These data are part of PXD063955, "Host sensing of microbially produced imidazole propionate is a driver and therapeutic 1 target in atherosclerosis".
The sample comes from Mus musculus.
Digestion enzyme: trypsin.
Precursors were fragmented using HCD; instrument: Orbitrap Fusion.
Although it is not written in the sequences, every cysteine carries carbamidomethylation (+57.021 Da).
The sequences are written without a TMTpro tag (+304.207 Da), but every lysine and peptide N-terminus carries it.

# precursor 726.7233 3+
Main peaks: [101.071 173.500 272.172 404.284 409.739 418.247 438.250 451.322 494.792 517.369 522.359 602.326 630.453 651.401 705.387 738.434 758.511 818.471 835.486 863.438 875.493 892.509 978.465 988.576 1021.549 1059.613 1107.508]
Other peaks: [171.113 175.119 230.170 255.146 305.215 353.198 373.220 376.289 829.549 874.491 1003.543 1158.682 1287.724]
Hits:
1) VLIQANQEDNFGTATPR, probability 99%
Formula: C88[13C]7H153N25[15N]2O31
Matched intensity: 40%
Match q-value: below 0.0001
Organism: Mus musculus
Residues the ladder does not order: N6-Q7, N10-F11, G12-A14
Annotation: b2 at 517.37; b3 at 630.45; b1 at 404.28; b4 at 758.51; y6 at 602.33; y2 at 272.17; y9 at 978.47; y10 at 1107.51; y8 at 863.44; Q immonium at 101.07; b5 at 829.55; intact tag at 305.22; y2-NH3 at 255.15; a1 at 376.29; y3 at 373.22; y1 at 175.12
Likely co-fragmented peptide: GAGTGGLGLAVEGPSEAK (3+, m/z 727.08): y1 at 451.32; y2 at 522.36; y3 at 651.40; b6 at 705.39; y4 at 738.43; b7 at 818.47; y5 at 835.49; b8 at 875.49; y6 at 892.51; b9 at 988.58; y7 at 1021.55; b10 at 1059.61; b11 at 1158.68; b12 at 1287.72